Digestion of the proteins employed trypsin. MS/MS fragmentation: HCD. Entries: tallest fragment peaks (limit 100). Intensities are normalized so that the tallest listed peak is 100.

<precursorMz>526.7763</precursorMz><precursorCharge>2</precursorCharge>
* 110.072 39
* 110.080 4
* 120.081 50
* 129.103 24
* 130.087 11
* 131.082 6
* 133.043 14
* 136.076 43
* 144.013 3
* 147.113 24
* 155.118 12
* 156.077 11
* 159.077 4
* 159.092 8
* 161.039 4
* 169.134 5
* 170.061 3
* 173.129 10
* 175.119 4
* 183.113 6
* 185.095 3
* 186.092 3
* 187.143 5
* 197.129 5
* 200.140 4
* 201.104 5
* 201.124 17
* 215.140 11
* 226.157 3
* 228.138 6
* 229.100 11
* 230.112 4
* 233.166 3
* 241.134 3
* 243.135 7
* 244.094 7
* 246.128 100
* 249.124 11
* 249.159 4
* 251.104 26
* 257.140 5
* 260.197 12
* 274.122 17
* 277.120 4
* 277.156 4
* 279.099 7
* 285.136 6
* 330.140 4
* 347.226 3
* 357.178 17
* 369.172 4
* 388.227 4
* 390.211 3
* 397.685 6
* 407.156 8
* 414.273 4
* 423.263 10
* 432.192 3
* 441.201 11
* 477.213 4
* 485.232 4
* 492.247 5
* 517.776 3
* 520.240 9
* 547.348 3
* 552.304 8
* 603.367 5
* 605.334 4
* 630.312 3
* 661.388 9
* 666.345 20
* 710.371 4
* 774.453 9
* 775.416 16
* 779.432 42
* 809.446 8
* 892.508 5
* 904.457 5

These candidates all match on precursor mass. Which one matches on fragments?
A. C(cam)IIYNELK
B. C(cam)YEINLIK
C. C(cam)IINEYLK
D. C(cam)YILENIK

The peptide is C(cam)IINEYLK (C). The counts of b and y ions that match are 6 for A, 3 for B, 8 for C and 3 for D.

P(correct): 99%
Marked peaks:
a_2 246.13
imm. Y 136.08
y_6 779.43
y_1 147.11
y_1-H2O 129.10
y_5 666.35
internal-INE 357.18
b_2 274.12
a_1 133.04
y_2 260.20
y_1-NH3 130.09
y_3 423.26
internal-INEY 520.24
internal-NEY 407.16
y_4 552.30
y_7 892.51
p-H2O^2+ 517.78